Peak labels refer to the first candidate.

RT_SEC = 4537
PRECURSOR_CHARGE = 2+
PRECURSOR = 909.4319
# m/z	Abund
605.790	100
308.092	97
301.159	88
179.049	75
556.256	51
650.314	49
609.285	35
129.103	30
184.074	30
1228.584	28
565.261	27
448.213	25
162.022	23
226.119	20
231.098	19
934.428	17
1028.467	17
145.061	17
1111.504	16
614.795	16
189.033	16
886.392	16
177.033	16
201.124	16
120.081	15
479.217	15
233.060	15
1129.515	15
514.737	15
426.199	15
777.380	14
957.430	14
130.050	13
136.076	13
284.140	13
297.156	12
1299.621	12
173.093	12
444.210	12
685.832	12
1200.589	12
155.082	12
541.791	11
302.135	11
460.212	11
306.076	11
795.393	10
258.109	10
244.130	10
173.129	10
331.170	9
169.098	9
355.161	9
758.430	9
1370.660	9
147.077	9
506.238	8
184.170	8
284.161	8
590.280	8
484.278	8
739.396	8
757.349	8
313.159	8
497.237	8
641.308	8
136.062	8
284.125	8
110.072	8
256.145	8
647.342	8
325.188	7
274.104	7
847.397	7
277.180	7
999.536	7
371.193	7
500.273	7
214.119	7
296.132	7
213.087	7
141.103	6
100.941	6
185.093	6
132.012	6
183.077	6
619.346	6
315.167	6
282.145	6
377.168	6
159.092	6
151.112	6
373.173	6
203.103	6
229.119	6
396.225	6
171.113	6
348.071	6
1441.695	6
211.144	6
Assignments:
b12-H2O^2 605.790
b11-H2O^2 556.256
b13^2 650.314
b12 1228.584
b11^2 565.261
internal-AAT-H2O 226.119
b10 1028.467
b11-H2O 1111.504
b12^2 614.795
b8 886.392
b9^2 479.217
b11 1129.515
b10^2 514.737
b9 957.430
b1 130.050
b13 1299.621
a2 173.093
b14^2 685.832
a12 1200.589
a3 302.135
y3-H2O 258.109
internal-AAT 244.130
b14 1370.660
y2 147.077
y7 590.280
b7 757.349
b13-H2O^2 641.308
internal-AAA 214.119
b2-H2O 183.077
internal-AAAT 315.167
y4 377.168
internal-EAAT 373.173
b15 1441.695
Proposed peptides:
1. [+42.0106]-SAEREAAEAATVAAATEAG: 99%
PTMs: acetylation on the N-terminus; Intensity explained: 37%; From protein: Synaptic vesicle membrane protein VAT-1 homolog (Vat1, Q62465); Taxon: Mus musculus; Residues the ladder does not order: A2-A7, T16-E17, A18-G19

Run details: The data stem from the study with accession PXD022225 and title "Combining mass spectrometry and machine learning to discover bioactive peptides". Organism of origin: Mus musculus. Peptidome map of seven metabolically active mouse tissues (liver, muscle, ileum, brain, pancreas, epididymal and subcutaneous fat) from four diabetes-research mouse groups: leptin receptor-deficient db/db versus db/+ on C57BL/KS, and C57BL/6J on low-fat versus high-fat diet, with 12 animals per group. The data were used to train a machine learning model that ranks candidate bioactive peptides, some of which were then tested for function. Digestion protocol: none (no protease). Fragmented by HCD.